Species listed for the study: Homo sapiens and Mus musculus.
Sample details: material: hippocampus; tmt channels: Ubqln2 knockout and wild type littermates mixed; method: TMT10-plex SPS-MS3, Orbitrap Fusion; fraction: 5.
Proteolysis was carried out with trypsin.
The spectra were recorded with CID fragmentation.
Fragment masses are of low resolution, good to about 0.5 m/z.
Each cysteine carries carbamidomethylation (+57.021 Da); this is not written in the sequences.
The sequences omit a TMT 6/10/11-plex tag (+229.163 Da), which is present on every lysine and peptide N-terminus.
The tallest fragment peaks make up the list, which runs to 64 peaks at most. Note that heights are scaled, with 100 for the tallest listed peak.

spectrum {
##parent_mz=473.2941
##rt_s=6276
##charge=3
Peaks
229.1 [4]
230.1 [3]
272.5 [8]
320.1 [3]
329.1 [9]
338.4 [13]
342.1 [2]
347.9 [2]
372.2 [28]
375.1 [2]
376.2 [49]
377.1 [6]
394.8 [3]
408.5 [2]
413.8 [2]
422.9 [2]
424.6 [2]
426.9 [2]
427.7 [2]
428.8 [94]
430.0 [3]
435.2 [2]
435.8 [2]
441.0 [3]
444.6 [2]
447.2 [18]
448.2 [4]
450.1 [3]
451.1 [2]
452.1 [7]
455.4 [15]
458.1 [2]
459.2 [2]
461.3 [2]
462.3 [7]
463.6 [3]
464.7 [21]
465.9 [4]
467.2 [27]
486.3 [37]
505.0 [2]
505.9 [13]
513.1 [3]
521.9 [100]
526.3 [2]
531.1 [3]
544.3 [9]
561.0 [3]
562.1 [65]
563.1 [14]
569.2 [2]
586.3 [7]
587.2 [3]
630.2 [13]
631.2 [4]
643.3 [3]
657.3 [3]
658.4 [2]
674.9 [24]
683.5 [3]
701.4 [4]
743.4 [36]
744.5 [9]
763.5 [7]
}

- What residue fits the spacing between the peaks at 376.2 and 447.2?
  The two peaks differ by 71.0; this matches alanine (A), residue mass 71.0.

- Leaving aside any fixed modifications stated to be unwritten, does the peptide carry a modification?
  Negative.

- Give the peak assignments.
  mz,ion
376.2,y1
447.2,y2
562.1,y3
338.4,y4^2+
544.3,y8^2+
531.1,b3
630.2,b4
743.4,b5
372.2,b5^2+
428.8,b6^2+
486.3,b7^2+
521.9,b8^2+
329.1,y4-H2O^2+
467.2,parent-H2O^3+
377.1,y1 isotope
448.2,y2 isotope
563.1,y3 isotope
631.2,b4 isotope
744.5,b5 isotope

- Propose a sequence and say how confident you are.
  1. TAEVLLDAK 0.99

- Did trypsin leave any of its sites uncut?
  No missed cleavages.

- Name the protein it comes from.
  Dystonin (Dst, Q91ZU6, Mus musculus), residues 4040 to 4048.

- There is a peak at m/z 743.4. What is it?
  The m/z 743.4 peak is b5, meaning the first 5 residues (TAEVL), charge 1+.